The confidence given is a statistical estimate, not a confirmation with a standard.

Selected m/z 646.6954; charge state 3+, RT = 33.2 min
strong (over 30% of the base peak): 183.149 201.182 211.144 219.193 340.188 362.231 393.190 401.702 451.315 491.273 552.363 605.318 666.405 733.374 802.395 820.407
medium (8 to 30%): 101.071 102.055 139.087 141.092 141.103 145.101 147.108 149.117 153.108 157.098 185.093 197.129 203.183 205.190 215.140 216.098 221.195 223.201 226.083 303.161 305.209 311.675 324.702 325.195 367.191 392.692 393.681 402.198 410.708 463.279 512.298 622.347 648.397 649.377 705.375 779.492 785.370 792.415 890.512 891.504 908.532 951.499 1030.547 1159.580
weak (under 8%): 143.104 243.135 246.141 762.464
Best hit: [iTRAQ8plex]-GENQSPIELNTK[iTRAQ8plex] (0.99)
Chemical formula: C69[13C]14H140N22[15N]2O28
Monoisotopic mass: 1937.0679 Da
Error: -1.8 ppm
Bond coverage: 10 of 11
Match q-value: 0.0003
Stretches of unproven order: P6-I7
Peak assignments: y_1+ (451.315), y_2+ (552.363), y_3+ (666.405), y_4+ (779.492), y_5+ (908.532), b_1+ (362.231), b_2+ (491.273), b_3+ (605.318), b_4+ (733.374), b_5+ (820.407), b_7+ (1030.547), b_8+ (1159.580), y_3-H2O+ (648.397), y_3-NH3+ (649.377), y_3-H2O++ (324.702), y_3-NH3++ (325.195), y_4-NH3+ (762.464), y_5-H2O+ (890.512), y_5-NH3+ (891.504), b_5-H2O+ (802.395), a_2+ (463.279), a_4+ (705.375), a_5+ (792.415), internal SP-CO (157.098), internal PI-CO (183.149), internal SP (185.093), internal PI (211.144), internal QS (216.098), imm(Q) (101.071), imm(E) (102.055), tag ion (305.209)

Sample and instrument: organism=Capra hircus. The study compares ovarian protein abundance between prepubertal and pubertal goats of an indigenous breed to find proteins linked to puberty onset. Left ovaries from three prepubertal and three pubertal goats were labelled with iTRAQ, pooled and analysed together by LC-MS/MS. Recorded for this sample: strain: Anhui white goat; material: ovary; itraq mix: prepubertal and pubertal ovaries. Proteins were cut into peptides with trypsin. Instrument | Q Exactive HF.